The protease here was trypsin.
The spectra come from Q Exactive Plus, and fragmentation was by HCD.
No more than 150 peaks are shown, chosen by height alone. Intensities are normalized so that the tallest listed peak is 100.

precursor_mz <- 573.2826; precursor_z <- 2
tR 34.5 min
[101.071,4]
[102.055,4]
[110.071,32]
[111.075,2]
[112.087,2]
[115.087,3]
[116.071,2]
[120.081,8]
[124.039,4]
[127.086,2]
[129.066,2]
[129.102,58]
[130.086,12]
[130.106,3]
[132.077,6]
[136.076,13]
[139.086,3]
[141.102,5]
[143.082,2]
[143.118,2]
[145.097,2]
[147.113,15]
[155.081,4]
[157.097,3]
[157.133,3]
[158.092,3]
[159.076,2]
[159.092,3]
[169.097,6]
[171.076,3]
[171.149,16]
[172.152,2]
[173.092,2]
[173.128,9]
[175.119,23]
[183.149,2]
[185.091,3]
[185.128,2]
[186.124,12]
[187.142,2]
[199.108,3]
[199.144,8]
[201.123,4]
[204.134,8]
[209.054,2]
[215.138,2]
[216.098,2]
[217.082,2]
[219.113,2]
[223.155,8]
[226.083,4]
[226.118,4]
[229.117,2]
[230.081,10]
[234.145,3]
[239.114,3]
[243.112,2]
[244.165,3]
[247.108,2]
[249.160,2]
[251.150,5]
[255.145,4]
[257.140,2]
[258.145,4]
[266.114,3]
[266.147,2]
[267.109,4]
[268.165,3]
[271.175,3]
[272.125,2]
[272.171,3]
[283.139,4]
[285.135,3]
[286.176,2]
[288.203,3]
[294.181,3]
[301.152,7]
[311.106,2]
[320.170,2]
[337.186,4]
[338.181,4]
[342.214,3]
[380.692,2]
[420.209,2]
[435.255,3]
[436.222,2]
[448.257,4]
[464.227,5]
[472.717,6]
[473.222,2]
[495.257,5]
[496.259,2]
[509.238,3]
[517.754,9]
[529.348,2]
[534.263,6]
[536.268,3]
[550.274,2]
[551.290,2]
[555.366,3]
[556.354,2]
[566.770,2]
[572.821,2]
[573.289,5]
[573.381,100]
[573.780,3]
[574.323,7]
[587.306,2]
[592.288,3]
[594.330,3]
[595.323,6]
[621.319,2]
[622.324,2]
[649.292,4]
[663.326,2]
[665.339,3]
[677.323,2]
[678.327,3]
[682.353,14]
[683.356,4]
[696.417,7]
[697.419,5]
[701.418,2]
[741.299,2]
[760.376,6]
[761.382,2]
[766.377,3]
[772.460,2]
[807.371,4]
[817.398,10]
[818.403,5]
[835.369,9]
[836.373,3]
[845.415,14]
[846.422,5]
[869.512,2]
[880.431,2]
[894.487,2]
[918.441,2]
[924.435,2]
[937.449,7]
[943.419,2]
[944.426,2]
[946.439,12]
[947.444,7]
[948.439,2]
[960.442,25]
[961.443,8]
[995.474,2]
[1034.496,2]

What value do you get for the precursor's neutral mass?
The m/z less the proton mass (1.00728), all multiplied by 2, is 1144.551 Da.

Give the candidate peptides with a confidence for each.
* GKDYSFSSVR, probability 0.99

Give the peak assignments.
m/z 175.119: y1
m/z 448.257: y4
m/z 595.323: y5
m/z 682.353: y6
m/z 845.415: y7
m/z 960.442: y8
m/z 186.124: b2
m/z 301.152: b3
m/z 158.092: y1-17
m/z 943.419: y8-17
m/z 169.097: b2-17
m/z 283.139: b3-18
m/z 112.087: immonium R-17
m/z 120.081: immonium F
m/z 136.076: immonium Y
m/z 683.356: y6 13C
m/z 846.422: y7 13C
m/z 961.443: y8 13C

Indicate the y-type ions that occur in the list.
y1, y4, y5, y6, y7 and y8.

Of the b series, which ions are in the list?
b2 and b3.

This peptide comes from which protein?
Tetratricopeptide repeat protein 5 (TTC5, Q8N0Z6), residues 400 to 409.

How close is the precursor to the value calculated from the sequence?
The expected m/z is 573.2829, making the error -0.6 ppm.